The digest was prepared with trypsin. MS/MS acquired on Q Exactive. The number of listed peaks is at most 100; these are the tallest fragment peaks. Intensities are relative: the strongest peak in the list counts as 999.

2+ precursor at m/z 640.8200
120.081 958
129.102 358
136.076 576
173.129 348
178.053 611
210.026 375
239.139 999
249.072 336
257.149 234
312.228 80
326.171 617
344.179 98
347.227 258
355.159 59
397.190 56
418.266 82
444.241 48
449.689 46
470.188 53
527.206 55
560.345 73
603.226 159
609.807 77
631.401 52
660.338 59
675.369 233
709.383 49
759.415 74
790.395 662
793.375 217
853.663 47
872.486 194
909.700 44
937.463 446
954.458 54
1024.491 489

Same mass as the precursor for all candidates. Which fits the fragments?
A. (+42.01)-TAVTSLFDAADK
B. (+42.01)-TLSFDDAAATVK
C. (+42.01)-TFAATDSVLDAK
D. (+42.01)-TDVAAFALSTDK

B, which is (+42.01)-TLSFDDAAATVK. Matching b and y ions: 0 for A, 9 for B, 0 for C and 0 for D.

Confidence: near certain
Assignments: y3 at 347.227; y4 at 418.266; y6 at 560.345; y7 at 675.369; y8 at 790.395; y9 at 937.463; y10 at 1024.491; b2 at 257.149; b3 at 344.179; y1-H2O at 129.102; b2-H2O at 239.139; b3-H2O at 326.171; immonium F at 120.081